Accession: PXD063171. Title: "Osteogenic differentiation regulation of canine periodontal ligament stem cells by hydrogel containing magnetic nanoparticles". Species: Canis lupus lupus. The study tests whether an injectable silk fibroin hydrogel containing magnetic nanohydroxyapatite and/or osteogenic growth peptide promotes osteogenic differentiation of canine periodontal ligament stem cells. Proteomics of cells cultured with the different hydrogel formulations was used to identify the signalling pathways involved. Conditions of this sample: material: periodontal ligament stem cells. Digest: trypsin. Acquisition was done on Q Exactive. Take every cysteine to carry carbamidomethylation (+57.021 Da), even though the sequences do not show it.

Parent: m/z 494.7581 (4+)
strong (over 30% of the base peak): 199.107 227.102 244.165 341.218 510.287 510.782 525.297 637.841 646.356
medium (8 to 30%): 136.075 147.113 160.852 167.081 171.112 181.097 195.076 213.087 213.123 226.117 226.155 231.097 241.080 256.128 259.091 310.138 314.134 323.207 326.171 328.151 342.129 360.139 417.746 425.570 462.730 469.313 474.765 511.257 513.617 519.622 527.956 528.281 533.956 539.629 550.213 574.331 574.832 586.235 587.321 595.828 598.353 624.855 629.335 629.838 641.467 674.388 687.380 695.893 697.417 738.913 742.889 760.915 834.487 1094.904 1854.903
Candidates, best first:
* EETPEVTK[+43.0058]ANHVEKPPK | more likely than not, 80%
* other | less likely, 20%
Measured neutral mass: 1975.003 Da
Peak assignments: 147.113 y(1), 244.165 y(2), 341.218 y(3), 171.112 y(3)^2, 469.313 y(4), 598.353 y(5), 697.417 y(6), 834.487 y(7), 417.746 y(7)^2, 474.765 y(8)^2, 510.287 y(9)^2, 595.828 y(10)^2, 646.356 y(11)^2, 695.893 y(12)^2, 539.629 y(14)^3, 259.091 b(2), 360.139 b(3), 586.235 b(5), 226.155 y(2)-H2O, 323.207 y(3)-H2O, 587.321 y(10)-NH3^2, 637.841 y(11)-NH3^2, 687.380 y(12)-NH3^2, 241.080 b(2)-H2O, 342.129 b(3)-H2O, 231.097 a(2), 181.097 int(TP-H2O), 199.107 int(TP), 227.102 int(PE), 310.138 int(ETP-H2O), 326.171 int(PEV), 328.151 int(ETP)